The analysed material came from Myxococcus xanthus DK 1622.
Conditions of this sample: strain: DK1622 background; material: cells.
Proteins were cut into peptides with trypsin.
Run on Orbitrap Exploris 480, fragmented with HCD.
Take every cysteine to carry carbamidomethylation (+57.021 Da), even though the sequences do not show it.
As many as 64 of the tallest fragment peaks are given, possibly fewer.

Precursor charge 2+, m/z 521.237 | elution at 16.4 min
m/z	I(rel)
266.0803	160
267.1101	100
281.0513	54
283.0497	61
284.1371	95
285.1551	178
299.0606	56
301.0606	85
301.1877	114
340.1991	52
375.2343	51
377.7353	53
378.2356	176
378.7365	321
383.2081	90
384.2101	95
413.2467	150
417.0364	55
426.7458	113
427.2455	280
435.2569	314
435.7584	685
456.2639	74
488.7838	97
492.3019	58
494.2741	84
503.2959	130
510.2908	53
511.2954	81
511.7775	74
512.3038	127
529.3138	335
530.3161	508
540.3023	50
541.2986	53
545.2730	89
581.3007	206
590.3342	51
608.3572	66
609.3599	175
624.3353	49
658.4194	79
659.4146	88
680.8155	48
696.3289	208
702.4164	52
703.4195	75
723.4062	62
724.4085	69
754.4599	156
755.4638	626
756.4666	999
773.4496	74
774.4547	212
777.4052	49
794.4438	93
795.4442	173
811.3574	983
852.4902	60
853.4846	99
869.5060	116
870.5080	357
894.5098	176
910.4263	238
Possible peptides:
1) MVDDSAFTR	99%
Modified residues: none; Chemical formula: C43H68N12O16S; Theoretical neutral mass: 1040.4597 Da; Intensity explained: 16%; Taxon: Myxococcus xanthus
Peak annotations:
494.2741	y4
581.3007	y5
696.3289	y6
811.3574	y7
910.4263	y8